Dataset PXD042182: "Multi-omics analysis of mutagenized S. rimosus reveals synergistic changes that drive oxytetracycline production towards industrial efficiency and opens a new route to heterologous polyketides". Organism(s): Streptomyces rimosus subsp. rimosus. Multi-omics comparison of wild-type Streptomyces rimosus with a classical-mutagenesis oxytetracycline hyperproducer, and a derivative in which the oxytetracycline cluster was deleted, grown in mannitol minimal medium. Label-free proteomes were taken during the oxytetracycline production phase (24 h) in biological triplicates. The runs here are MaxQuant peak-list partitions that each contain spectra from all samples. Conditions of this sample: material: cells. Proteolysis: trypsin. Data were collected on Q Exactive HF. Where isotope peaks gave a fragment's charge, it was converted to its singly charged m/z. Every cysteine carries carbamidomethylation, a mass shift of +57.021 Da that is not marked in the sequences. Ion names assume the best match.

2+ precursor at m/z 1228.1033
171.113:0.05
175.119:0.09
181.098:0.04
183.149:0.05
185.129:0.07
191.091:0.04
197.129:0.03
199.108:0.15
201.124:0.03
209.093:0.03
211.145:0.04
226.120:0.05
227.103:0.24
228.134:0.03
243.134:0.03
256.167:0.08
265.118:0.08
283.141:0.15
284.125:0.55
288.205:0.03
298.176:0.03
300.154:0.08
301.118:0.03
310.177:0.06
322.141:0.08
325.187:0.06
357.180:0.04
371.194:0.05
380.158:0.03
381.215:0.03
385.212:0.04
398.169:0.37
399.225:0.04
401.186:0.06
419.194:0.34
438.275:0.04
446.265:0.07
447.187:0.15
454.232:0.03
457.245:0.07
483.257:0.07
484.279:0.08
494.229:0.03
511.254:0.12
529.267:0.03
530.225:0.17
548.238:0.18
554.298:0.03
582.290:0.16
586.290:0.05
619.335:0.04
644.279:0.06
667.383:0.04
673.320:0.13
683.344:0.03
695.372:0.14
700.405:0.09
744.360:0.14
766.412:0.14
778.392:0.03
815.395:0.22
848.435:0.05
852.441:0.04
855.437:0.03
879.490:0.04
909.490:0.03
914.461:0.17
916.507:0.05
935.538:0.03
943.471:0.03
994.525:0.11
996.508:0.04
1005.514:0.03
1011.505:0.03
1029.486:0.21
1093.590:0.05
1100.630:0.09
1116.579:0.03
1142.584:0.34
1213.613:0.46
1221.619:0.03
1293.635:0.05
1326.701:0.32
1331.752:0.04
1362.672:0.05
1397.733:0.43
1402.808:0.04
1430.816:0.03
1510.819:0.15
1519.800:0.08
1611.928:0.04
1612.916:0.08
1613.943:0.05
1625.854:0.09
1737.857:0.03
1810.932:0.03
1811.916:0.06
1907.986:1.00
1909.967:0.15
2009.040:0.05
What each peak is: y2 +YK at 310.177, y3 +F at 457.245, y4 +E at 586.290, y5 +S at 673.320, y6 +A at 744.360, y7 +A at 815.395, y8 +V at 914.461, y9 +D at 1029.486, y10 +L at 1142.584, y11 +A at 1213.613, y12 +L at 1326.701, y13 +A at 1397.733, y14 +I at 1510.819, y15 +D at 1625.854, y17 +GQ at 1810.932, y18 +P at 1907.986, y19 +T at 2009.040, b2 +[Delta:H(2)C(2)]-EA at 227.103, b3 +G at 284.125, b4 +Y at 447.187, b5 +T at 548.238, y19-17^2 at 996.508, b2-18 at 209.093, b5-18 at 530.225, a2 at 199.108, a4 at 419.194, internal-VA at 171.113, internal-IA at 185.129, internal-ALA at 256.167, internal-YT at 265.118, internal-PGQ at 283.141, internal-DIA at 300.154, internal-GYT at 322.141, internal-QDI at 357.180, internal-PGQD at 398.169, internal-ALDV at 399.225, internal-PGQDI at 511.254, internal-PGQDIA at 582.290
Putative IDs:
1. [Delta:H(2)C(2)]-EAGYTPGQDIALALDVAASEFYK 90%
PTMs: an acetaldehyde adduct on the N-terminus
Theoretical neutral mass: 2454.1955 Da
Precursor mass error: -1.4 ppm
Intensity explained: 70%
Source protein: Enolase (eno2, A0ABY3Z4Z2)
Protein positions: 228-250
Organism: Streptomyces rimosus
Neutral mass: 2454.192 Da
Stretches of unproven order: E1-A2, G7-Q8, Y22-K23